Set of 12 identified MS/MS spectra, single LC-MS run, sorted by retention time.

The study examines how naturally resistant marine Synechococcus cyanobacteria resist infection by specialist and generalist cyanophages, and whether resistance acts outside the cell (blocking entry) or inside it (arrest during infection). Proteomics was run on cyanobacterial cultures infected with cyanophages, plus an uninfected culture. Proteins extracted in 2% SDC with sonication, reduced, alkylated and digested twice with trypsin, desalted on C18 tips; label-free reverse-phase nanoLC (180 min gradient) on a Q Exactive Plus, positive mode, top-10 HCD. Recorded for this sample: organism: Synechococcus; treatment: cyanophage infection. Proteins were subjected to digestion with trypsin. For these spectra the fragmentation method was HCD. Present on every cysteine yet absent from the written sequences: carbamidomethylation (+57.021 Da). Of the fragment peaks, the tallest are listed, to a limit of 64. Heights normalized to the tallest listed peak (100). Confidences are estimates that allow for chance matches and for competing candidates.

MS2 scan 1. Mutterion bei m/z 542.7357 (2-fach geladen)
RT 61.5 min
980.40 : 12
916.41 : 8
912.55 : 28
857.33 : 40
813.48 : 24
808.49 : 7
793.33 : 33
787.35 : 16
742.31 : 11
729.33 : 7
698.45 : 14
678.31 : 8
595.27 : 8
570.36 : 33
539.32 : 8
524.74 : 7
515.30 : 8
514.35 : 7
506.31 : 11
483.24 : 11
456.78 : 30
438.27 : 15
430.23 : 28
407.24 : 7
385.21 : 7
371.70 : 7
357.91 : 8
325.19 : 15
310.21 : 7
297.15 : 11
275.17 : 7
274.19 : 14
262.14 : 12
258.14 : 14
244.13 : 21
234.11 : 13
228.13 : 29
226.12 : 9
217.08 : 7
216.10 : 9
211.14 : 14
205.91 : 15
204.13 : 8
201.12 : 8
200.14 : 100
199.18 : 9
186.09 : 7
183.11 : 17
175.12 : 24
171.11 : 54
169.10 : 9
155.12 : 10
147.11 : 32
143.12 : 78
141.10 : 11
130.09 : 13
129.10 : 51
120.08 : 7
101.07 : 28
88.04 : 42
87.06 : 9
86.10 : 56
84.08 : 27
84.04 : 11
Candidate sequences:
1. NLDM(ox)SM(ox)VDK, probability 99%
Precursor mass error: -0.7 ppm | Order taken from the database: N1-L2, S5-V7
Ions assigned: y1 (147.11) | y2 (262.14) | y5 (595.27) | y6 (742.31) | y7 (857.33) | b2 (228.13) | y1-H2O (129.10) | y1-NH3 (130.09) | y2-H2O (244.13) | y6-CH4SO (678.31) | y7-CH4SO (793.33) | a1 (87.06) | a2 (200.14) | imm K-NH3 (84.08) | imm L/I (86.10) | imm D (88.04)

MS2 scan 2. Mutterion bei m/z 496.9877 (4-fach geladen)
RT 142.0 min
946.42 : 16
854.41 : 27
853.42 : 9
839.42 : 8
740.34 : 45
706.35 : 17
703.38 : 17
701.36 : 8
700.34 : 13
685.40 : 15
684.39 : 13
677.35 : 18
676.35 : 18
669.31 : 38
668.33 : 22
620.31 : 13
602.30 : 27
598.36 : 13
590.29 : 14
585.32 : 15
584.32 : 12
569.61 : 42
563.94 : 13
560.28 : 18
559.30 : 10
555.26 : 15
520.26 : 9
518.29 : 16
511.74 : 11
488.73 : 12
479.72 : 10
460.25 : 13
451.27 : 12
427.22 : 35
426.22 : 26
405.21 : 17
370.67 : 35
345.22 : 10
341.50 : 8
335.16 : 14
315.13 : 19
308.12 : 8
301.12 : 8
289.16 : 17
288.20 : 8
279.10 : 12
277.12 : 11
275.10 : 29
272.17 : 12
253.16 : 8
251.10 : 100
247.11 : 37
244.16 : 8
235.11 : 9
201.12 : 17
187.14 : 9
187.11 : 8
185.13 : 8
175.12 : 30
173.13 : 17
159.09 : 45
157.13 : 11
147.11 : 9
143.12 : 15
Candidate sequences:
1. DYLRPDGEWLANEHGGR, probability 99%
Precursor mass error: +1.5 ppm | Order taken from the database: D1-Y2, L3-E8
Ions assigned: y1 (175.12) | y3 (289.16) | y4 (426.22) | y5 (555.26) | y6 (669.31) | y6^2+ (335.16) | y7 (740.34) | y7^2+ (370.67) | y8 (853.42) | y8^2+ (427.22) | y9^2+ (520.26) | y15^3+ (569.61) | b2 (279.10) | b8 (946.42) | y9-NH3^2+ (511.74) | a2 (251.10) | int(LA-CO) (157.13) | int(LA) (185.13) | imm W (159.09)

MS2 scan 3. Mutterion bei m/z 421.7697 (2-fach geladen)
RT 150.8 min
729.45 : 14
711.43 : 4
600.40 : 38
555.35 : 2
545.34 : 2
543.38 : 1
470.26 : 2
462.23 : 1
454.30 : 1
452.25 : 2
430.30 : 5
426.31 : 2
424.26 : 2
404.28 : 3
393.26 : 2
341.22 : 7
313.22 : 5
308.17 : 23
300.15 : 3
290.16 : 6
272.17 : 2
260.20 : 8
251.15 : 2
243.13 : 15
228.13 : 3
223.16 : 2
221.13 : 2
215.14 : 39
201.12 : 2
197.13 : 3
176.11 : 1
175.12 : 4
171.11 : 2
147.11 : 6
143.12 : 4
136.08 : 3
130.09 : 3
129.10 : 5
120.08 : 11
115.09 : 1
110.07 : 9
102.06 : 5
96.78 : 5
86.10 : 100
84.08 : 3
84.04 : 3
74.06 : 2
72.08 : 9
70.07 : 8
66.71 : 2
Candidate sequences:
1. LEGLGLIK, probability 99%
Precursor mass error: -2.9 ppm | Order taken from the database: none
Ions assigned: y1 (147.11) | y2 (260.20) | y4 (430.30) | y5 (543.38) | y6 (600.40) | y7 (729.45) | b2 (243.13) | b3 (300.15) | b5 (470.26) | y1-H2O (129.10) | y1-NH3 (130.09) | y7-H2O (711.43) | b5-H2O (452.25) | a2 (215.14) | int(GL-CO) (143.12) | int(GL) (171.11) | int(GLG) (228.13) | int(GLGL) (341.22) | imm E-H2O (84.04) | imm K-NH3 (84.08) | imm L/I (86.10) | imm E (102.06)

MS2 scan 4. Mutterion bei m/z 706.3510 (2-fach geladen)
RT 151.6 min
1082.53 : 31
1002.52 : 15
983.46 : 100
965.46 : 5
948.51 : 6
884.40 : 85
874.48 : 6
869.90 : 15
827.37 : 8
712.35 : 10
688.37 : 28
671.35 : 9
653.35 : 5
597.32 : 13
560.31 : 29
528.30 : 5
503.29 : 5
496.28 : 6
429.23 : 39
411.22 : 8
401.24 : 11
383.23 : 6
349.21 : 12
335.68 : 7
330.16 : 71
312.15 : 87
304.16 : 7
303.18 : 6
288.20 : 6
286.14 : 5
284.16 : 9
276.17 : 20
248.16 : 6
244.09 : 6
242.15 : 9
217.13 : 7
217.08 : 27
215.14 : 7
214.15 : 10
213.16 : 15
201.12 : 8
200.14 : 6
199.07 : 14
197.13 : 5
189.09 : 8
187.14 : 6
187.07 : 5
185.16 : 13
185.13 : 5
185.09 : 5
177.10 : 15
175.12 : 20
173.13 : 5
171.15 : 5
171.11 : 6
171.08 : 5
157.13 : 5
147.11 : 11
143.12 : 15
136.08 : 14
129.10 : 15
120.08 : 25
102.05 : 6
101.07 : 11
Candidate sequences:
1. DTLVVGDDTFTTK, probability 99%
Precursor mass error: -0.3 ppm | Order taken from the database: D1-T2
Ions assigned: y1 (147.11) | y2 (248.16) | y3 (349.21) | y4 (496.28) | y5 (597.32) | y6 (712.35) | y7 (827.37) | y8 (884.40) | y9 (983.46) | y10 (1082.53) | b2 (217.08) | b3 (330.16) | b4 (429.23) | b5 (528.30) | y1-H2O (129.10) | y9-H2O (965.46) | b2-H2O (199.07) | b3-H2O (312.15) | b4-H2O (411.22) | a2 (189.09) | a4 (401.24) | int(LV-CO) (185.16) | int(TL-CO) (187.14) | int(TL-H2O) (197.13) | int(LV) (213.16) | int(TL) (215.14) | imm F (120.08)

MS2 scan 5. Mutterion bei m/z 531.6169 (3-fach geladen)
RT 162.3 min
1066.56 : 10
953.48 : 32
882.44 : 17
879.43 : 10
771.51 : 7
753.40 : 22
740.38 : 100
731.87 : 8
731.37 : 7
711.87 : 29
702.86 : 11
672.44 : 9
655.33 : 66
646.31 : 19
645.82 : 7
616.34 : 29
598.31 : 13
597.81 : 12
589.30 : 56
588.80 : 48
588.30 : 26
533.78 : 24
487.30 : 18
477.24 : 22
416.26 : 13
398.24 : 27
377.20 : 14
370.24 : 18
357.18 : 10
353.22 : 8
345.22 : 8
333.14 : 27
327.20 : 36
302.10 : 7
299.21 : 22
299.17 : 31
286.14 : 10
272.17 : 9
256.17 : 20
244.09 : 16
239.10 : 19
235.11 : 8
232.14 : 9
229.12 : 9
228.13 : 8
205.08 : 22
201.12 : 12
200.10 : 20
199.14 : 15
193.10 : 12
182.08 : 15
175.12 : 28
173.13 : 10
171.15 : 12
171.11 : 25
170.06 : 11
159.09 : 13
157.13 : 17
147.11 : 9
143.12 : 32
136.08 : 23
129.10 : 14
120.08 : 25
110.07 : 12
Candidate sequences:
1. LGLDQLAEHEAALGR, probability 99%
Precursor mass error: -1.8 ppm | Order taken from the database: none
Ions assigned: y1 (175.12) | y2 (232.14) | y3 (345.22) | y4 (416.26) | y5 (487.30) | y6 (616.34) | y7 (753.40) | y7^2+ (377.20) | y8 (882.44) | y9 (953.48) | y9^2+ (477.24) | y10 (1066.56) | y10^2+ (533.78) | y11^2+ (597.81) | y12^2+ (655.33) | y13^2+ (711.87) | y14^2+ (740.38) | b2 (171.11) | y11-H2O^2+ (588.80) | y13-H2O^2+ (702.86) | y14-H2O^2+ (731.37) | a2 (143.12) | int(LD-CO) (201.12) | int(LD) (229.12) | int(DQ) (244.09) | int(AAL) (256.17) | int(GLD) (286.14) | int(LDQ) (357.18) | imm H (110.07) | y11-H2O^2+ iso1 (589.30) | y11^2+ iso1 (598.31) | y14-H2O^2+ iso1 (731.87)

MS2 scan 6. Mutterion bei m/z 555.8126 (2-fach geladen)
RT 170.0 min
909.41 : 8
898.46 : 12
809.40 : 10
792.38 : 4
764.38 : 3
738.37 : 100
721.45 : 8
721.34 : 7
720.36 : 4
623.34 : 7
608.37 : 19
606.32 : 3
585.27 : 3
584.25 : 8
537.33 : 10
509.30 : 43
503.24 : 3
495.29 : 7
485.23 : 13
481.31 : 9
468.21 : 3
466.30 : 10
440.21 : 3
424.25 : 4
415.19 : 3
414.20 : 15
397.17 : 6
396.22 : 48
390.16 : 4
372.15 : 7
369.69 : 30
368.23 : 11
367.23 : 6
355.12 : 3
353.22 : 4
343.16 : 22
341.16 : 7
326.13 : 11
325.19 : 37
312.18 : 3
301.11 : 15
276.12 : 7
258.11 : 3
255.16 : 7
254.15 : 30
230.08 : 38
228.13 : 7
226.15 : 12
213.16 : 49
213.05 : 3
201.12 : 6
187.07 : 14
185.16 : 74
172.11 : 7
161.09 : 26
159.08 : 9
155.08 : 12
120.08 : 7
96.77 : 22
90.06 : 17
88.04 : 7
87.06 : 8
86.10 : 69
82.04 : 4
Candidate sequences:
1. VLPGVAALNDAA, probability 99%
Precursor mass error: +2.3 ppm | Order taken from the database: V1-L2, P3-G4
Ions assigned: y1 (90.06) | y2 (161.09) | y3 (276.12) | y4 (390.16) | y5 (503.24) | y10 (898.46) | b2 (213.16) | b4 (367.23) | b5 (466.30) | b6 (537.33) | b7 (608.37) | b8 (721.45) | y3-H2O (258.11) | y4-H2O (372.15) | y5-H2O (485.23) | a2 (185.16) | int(GVA) (228.13) | int(PGV) (254.15) | int(NDA) (301.11) | int(PGVA) (325.19) | int(LND) (343.16) | int(PGVAA) (396.22) | int(ALND) (414.20) | int(PGVAAL) (509.30) | imm L/I (86.10) | imm N (87.06) | imm D (88.04)

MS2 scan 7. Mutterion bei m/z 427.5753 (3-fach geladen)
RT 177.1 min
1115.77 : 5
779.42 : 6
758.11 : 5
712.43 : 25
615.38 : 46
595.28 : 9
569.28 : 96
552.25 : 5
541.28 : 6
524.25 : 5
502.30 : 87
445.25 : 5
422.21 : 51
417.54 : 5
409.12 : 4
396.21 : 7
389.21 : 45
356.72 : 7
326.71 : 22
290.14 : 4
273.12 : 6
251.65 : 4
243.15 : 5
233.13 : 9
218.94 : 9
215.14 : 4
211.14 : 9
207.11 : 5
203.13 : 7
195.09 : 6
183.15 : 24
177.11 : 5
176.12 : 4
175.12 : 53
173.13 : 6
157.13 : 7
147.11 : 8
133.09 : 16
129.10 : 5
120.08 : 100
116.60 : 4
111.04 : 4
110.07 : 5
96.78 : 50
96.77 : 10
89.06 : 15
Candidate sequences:
1. HGLNFPLLVDR, probability 99%
Precursor mass error: +0.3 ppm | Order taken from the database: H1-G2, L3-N4
Ions assigned: y1 (175.12) | y2 (290.14) | y3 (389.21) | y4 (502.30) | y4^2+ (251.65) | y5 (615.38) | y6 (712.43) | y6^2+ (356.72) | b2 (195.09) | b4 (422.21) | b5 (569.28) | b7 (779.42) | y2-NH3 (273.12) | b5-NH3 (552.25) | int(PL-CO) (183.15) | int(PL) (211.14) | imm H (110.07) | imm F (120.08)

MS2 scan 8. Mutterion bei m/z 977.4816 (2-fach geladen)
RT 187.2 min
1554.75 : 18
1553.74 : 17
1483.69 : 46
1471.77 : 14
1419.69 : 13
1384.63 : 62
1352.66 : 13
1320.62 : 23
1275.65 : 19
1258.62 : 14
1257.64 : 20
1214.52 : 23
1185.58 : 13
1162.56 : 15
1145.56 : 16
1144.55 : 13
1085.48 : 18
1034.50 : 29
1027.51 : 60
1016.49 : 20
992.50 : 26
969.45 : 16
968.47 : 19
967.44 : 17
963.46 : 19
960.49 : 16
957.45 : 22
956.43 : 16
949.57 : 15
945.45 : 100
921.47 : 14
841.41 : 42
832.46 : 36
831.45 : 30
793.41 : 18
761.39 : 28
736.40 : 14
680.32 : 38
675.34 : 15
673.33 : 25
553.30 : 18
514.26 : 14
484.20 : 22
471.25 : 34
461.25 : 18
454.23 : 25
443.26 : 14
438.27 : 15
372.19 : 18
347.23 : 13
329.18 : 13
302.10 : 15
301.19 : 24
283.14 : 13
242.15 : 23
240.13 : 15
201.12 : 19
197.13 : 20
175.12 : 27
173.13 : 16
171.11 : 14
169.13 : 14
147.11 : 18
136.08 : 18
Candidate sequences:
1. SLGNVVGLEEDPLSM(ox)YSK, probability 90%
Precursor mass error: +4.4 ppm | Order taken from the database: S1-L2, G3-N4, G7-L8, P12-S17
Ions assigned: y1 (147.11) | y7 (841.41) | y8 (956.43) | y9 (1085.48) | y10 (1214.52) | y12 (1384.63) | y13 (1483.69) | b2 (201.12) | b4 (372.19) | b5 (471.25) | y12-CH4SO (1320.62) | y13-CH4SO (1419.69) | b3-H2O (240.13) | b5-NH3 (454.23) | b6-NH3 (553.30) | a2 (173.13) | a5 (443.26) | p-H2O^2+ (968.47) | imm Y (136.08)

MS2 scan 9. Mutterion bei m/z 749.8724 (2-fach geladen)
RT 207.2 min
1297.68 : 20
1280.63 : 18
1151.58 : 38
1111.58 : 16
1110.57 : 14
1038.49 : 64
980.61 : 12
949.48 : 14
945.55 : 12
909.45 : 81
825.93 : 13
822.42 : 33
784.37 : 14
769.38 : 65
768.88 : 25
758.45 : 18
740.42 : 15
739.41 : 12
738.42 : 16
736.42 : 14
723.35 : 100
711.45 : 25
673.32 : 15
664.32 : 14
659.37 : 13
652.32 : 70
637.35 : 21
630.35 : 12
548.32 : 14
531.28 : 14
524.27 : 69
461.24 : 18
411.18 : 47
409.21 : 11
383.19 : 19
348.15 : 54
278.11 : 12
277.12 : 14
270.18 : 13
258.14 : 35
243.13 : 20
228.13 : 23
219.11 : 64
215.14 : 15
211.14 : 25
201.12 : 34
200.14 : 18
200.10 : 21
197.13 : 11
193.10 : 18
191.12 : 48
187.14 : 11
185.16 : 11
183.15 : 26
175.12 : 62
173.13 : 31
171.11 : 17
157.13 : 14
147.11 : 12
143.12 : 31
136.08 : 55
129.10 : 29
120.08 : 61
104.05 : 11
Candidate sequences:
1. AFELESVAGAYWR, probability 99%
Precursor mass error: +3.3 ppm | Order taken from the database: A1-F2, G9-A10, Y11-W12
Ions assigned: y1 (175.12) | y3 (524.27) | y5 (652.32) | y6 (723.35) | y7 (822.42) | y8 (909.45) | y9 (1038.49) | y10 (1151.58) | y11 (1280.63) | b2 (219.11) | b3 (348.15) | b4 (461.24) | a2 (191.12) | int(VA-CO) (143.12) | int(VA) (171.11) | int(AGA) (200.10) | int(EL-CO) (215.14) | int(VAG) (228.13) | int(EL) (243.13) | int(SVA) (258.14) | int(FE) (277.12) | imm F (120.08) | imm Y (136.08)

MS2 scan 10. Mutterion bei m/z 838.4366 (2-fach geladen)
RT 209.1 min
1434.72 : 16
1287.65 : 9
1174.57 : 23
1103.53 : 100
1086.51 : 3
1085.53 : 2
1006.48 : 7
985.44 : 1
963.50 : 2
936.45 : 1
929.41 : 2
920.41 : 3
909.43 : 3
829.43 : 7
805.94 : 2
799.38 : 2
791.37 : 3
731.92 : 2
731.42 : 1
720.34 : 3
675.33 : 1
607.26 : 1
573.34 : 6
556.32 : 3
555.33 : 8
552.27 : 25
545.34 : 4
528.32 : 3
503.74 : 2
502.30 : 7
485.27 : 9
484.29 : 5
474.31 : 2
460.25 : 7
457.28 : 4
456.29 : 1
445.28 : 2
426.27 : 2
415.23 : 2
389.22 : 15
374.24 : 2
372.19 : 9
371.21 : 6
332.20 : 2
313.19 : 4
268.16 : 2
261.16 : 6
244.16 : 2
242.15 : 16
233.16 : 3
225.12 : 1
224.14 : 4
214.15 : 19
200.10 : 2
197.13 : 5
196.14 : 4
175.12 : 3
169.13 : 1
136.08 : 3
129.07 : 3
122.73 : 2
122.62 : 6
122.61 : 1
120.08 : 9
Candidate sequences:
1. QIFLAPPSFEELER, probability 99%
Precursor mass error: -1.8 ppm | Order taken from the database: Q1-I2, S8-F9, E10-E13
Ions assigned: y1 (175.12) | y5 (675.33) | y7 (909.43) | y8 (1006.48) | y8^2+ (503.74) | y9 (1103.53) | y9^2+ (552.27) | y10 (1174.57) | y11 (1287.65) | y12 (1434.72) | b2 (242.15) | b3 (389.22) | b4 (502.30) | b5 (573.34) | y9-H2O (1085.53) | y9-NH3 (1086.51) | b2-H2O (224.14) | b2-NH3 (225.12) | b3-H2O (371.21) | b3-NH3 (372.19) | b4-H2O (484.29) | b4-NH3 (485.27) | b5-H2O (555.33) | a2 (214.15) | a4 (474.31) | a5 (545.34) | p-H2O^2+ (829.43) | int(IF-CO) (233.16) | int(IF) (261.16) | int(FLA) (332.20) | int(IFL) (374.24) | int(IFLA) (445.28) | imm F (120.08)

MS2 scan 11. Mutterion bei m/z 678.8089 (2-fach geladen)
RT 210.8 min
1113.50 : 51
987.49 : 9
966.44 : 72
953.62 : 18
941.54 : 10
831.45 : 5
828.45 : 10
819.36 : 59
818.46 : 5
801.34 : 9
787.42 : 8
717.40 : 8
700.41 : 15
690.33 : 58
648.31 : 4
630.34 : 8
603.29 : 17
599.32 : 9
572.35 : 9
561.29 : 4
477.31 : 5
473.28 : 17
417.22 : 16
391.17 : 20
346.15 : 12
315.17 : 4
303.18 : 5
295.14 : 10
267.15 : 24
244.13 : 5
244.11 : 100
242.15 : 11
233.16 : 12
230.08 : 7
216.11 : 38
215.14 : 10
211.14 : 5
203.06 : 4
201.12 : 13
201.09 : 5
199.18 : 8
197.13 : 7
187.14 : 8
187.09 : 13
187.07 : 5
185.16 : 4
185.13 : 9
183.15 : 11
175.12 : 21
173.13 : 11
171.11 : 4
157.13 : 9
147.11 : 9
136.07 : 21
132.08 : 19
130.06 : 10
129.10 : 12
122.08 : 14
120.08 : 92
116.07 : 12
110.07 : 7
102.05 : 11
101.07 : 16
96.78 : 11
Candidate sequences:
1. GWFFESWNQR, probability 99%
Precursor mass error: -1.1 ppm | Order taken from the database: G1-W2
Ions assigned: y1 (175.12) | y2 (303.18) | y3 (417.22) | y4 (603.29) | y5 (690.33) | y6 (819.36) | y7 (966.44) | y8 (1113.50) | b2 (244.11) | b3 (391.17) | y6-H2O (801.34) | a2 (216.11) | int(FF-CO) (267.15) | int(FF) (295.14) | imm Q (101.07) | imm E (102.05) | imm F (120.08)

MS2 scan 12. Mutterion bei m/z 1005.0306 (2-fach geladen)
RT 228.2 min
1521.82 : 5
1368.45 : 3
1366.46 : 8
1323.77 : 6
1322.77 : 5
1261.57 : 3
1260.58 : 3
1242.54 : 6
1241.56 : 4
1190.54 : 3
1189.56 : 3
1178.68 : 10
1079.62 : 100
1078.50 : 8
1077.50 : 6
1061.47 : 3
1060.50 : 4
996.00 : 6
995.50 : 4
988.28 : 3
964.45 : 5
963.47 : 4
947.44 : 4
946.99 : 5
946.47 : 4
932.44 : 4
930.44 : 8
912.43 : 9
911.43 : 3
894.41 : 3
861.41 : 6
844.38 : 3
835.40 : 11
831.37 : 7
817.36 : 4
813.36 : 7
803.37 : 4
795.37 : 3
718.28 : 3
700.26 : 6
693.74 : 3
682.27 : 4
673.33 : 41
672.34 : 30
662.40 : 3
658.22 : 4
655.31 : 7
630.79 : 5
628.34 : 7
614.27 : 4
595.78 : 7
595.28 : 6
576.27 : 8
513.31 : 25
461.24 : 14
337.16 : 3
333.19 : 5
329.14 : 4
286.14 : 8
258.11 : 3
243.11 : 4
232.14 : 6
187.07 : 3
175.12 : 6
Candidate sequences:
1. ETSGLDDLVPQLIDPIAGR, probability 90%
Precursor mass error: -0.5 ppm | Order taken from the database: E1-L5, P10-I13, P15-A17
Ions assigned: y1 (175.12) | y2 (232.14) | y5 (513.31) | y6 (628.34) | y10 (1079.62) | y11 (1178.68) | y14 (1521.82) | b7 (718.28) | b8 (831.37) | b9 (930.44) | b8-H2O (813.36) | b9-H2O (912.43) | a8 (803.37) | int(GLD) (286.14)